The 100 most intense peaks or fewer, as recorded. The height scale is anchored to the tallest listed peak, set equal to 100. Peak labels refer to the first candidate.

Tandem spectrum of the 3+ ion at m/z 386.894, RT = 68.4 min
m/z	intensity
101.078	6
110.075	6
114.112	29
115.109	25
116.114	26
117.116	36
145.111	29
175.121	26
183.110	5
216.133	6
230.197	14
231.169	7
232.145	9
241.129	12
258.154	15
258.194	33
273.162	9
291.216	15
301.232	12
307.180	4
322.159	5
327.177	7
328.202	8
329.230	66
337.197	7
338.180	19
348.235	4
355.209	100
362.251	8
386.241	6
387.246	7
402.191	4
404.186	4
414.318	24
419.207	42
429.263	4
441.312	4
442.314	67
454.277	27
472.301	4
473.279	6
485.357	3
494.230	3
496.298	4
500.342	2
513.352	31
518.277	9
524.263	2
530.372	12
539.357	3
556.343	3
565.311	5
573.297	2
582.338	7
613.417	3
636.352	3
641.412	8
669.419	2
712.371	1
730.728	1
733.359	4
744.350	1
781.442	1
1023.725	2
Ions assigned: y3-CH4SO (355.209); b3 (442.314); b2 (329.230); y3 (419.207); tag reporter (117.116); b1 (258.194); b4 (513.352); tag reporter (114.112); whole tag (145.111); y4-CH4SO (454.277); tag reporter (116.114); y1 (175.121); tag reporter (115.109); a3 (414.318); y2-CH4SO (258.154); a1 (230.197); a2 (301.232); y4 (518.277); b5 (641.412); y5-CH4SO (582.338); y2 (322.159); a4 (485.357); a5 (613.417)
Peptide: [iTRAQ4plex]-IAIAQVPM[Oxidation]R, 0.99
Molecular formula: C48[13C]3H91N14[15N]O13S
Theoretical neutral mass: 1157.6712 Da
Species: Acidithiobacillus ferrooxidans
Precursor neutral mass: 1157.660 Da
Order not fixed by the main ion series: none

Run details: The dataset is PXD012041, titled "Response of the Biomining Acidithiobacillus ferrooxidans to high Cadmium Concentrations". Sample source (organism): Acidithiobacillus ferrooxidans ATCC 53993. Recorded for this sample: strain: ATCC 53993; material: cells; itraq mix: control (114), adapted to 100 mM CdSO4 (115), 60 min shock in 75 mM CdSO4 (116). Protease for the digest: trypsin. Instrument of acquisition: TripleTOF 5600.